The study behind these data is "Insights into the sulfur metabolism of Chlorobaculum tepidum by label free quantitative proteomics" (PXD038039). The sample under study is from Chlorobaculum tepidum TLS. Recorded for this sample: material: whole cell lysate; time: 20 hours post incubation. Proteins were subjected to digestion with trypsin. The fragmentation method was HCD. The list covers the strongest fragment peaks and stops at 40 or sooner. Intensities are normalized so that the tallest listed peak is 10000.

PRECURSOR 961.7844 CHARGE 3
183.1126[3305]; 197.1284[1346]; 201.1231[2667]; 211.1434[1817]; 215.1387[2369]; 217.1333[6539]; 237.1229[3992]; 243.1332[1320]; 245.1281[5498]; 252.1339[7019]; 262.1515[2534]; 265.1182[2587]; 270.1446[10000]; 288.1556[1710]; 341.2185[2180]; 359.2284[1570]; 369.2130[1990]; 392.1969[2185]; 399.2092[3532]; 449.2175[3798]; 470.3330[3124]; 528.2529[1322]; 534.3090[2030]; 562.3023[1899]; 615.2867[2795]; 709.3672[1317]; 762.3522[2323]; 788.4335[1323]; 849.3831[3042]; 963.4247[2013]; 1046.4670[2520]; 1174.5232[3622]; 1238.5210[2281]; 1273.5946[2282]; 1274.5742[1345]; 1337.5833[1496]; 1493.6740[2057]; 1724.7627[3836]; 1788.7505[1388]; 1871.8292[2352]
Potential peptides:
- ISSVPFFGLFGSSGYVQM(ox)NSFSEHSR	90%
Chemical formula: C130H187N33O40S; Bonds covered: 12 of 25; Precursor neutral mass: 2882.331 Da
Matched peaks: [(183.1126, "b2-18"), (197.1284, "int(VP)"), (201.1231, "b2"), (245.1281, "y2-17"), (262.1515, "y2"), (270.1446, "b3-18"), (288.1556, "b3"), (369.2130, "b4-18"), (392.1969, "int(PFF)"), (399.2092, "y3"), (449.2175, "int(PFFG)"), (528.2529, "y4"), (562.3023, "int(PFFGL)"), (615.2867, "y5"), (709.3672, "int(PFFGLF)"), (762.3522, "y6"), (849.3831, "y7"), (963.4247, "y8"), (1046.4670, "y9-64"), (1174.5232, "y10-64"), (1238.5210, "y10"), (1273.5946, "y11-64"), (1337.5833, "y11"), (1493.6740, "y13-64"), (1724.7627, "y16-64"), (1788.7505, "y16"), (1871.8292, "y17-64")]